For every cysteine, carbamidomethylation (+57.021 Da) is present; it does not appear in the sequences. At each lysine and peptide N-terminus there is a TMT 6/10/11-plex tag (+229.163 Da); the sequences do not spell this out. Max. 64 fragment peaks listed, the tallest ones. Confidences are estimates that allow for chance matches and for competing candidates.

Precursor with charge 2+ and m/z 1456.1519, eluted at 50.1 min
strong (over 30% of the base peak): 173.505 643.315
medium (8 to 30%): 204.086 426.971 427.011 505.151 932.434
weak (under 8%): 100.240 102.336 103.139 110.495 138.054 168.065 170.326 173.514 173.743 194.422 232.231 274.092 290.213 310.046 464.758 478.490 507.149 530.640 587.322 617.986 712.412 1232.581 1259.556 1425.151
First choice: EVEETDEM[Oxidation]DQVELVDFDPNQER
Reliability: toss-up
Identified fragments: 587.322 (b3); 643.315 (y5); 932.434 (b6); 1232.581 (y10); 1259.556 (b9-CH4SO)

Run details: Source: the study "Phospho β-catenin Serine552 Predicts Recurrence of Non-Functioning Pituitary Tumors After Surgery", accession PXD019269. organism=Homo sapiens. Conditions of this sample: material: pituitary tumour tissue; clinical group: non-functioning pituitary tumour; extract: TiO2 phosphopeptide enrichment; tmt channels: non-invasive/non-recurrent (126), invasive (127, 129), recurrent (130); fraction: bRPLC fraction 10. The protein sample was treated with trypsin for digestion. Instrument: LTQ Orbitrap (fragmentation by HCD).